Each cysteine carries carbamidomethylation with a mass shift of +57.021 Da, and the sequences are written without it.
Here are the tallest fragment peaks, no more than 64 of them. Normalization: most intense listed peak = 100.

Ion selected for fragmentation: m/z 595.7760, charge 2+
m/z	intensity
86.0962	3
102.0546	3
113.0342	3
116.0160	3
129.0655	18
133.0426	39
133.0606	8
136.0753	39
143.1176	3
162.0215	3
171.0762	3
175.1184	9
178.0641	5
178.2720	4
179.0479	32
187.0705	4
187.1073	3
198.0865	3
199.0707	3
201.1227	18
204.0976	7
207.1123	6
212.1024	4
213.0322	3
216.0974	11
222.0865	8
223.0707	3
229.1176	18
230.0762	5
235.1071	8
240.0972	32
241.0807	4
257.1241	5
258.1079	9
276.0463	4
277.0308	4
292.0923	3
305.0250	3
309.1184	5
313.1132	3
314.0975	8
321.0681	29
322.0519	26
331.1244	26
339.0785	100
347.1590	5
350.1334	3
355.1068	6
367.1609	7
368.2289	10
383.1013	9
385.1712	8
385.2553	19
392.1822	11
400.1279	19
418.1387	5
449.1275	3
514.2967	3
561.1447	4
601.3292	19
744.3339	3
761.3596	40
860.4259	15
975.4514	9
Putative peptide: TNDVCSEPLR (very high)
Modified residues: only the fixed ones | Elemental formula: C47H79N15O19S | Mass error: -1.9 ppm | Matched intensity: 31% | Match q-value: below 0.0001 | Measured neutral mass: 1189.537 Da | Specificity: one end was not made by the enzyme | Order taken from the database: T1-N2, P8-L9
Annotation: imm(L/I) at 86.0962, imm(E) at 102.0546, imm(C(cam)) at 133.0426, y1 at 175.1184, b2-H2O at 198.0865, b2-NH3 at 199.0707, b2 at 216.0974, b3-H2O at 313.1132, b3-NH3 at 314.0975, b3 at 331.1244, y3-NH3 at 368.2289, y3 at 385.2553, y4 at 514.2967, y5 at 601.3292, y6-NH3 at 744.3339, y6 at 761.3596, y7 at 860.4259, y8 at 975.4514

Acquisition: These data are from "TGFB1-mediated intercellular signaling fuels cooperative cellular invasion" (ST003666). The sample derives from Homo sapiens. The study asks how leader and follower cell subpopulations, isolated from a collectively invading cancer cell population by image-guided selection (SaGA), communicate during cooperative invasion. Conditioned media from the two subpopulations were compared by label-free proteomics to define differences in their secreted proteins. Sample conditions: material: conditioned medium; strain: follower subpopulation. Protease used: trypsin. Instrument and fragmentation method: Thermo Orbitrap Fusion Lumos Tribrid, HCD.